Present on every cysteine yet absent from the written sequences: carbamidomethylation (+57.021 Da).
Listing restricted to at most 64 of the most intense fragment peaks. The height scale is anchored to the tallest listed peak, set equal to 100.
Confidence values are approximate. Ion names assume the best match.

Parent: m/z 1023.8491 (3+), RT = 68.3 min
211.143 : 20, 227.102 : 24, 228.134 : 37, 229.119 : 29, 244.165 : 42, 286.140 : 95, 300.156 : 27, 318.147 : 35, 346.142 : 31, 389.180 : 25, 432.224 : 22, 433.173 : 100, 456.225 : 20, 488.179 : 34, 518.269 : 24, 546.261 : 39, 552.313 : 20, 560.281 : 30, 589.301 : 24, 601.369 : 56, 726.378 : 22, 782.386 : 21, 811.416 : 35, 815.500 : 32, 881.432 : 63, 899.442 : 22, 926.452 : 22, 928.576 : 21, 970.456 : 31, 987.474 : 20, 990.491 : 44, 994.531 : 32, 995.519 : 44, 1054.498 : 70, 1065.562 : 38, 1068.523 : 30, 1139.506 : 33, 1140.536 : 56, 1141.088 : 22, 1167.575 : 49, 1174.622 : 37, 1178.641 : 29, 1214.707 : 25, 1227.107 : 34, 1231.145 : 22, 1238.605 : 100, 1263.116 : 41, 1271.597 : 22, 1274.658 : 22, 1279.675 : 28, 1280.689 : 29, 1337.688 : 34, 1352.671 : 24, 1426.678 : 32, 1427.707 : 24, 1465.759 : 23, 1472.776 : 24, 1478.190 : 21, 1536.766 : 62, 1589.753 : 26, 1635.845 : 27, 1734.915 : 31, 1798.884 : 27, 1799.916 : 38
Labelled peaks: b2 (229.119), b3 (286.140), LGM(ox) internal (318.147), b4 (433.173), KNQF internal (518.269), b5 (546.261), y6 (811.416), y7 (926.452), y9 (1054.498), y20 2+ (1141.088), y10 (1167.575), y11-CH4SO (1174.622), y22 2+ (1227.107), y11 (1238.605), b12 (1271.597), y12 (1337.688), y13 (1465.759), y14-CH4SO (1472.776), y14 (1536.766), y15 (1635.845), y16-CH4SO (1734.915), y16 (1798.884)
Possible sequences:
1. DLGM(ox)IAATYGYVYVAQVAIGADKNQFM(ox)K	fairly high
Monoisotopic mass: 3068.4987 Da; Matched intensity: 42%; Cleavages seen: 16 of 27; Observed mass: 3068.525 Da; Stretches of unproven order: D1-L2, A7-T8, Y9-V12, G20-A21, K23-K28

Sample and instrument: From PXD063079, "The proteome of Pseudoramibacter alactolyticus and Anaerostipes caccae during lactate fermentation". Species in the dataset: Anaerostipes caccae and Pseudoramibacter alactolyticus. Recorded for this sample: material: cells; time: mid-exponential phase. For digestion, trypsin was used. Instrument = Q Exactive; fragmentation = HCD.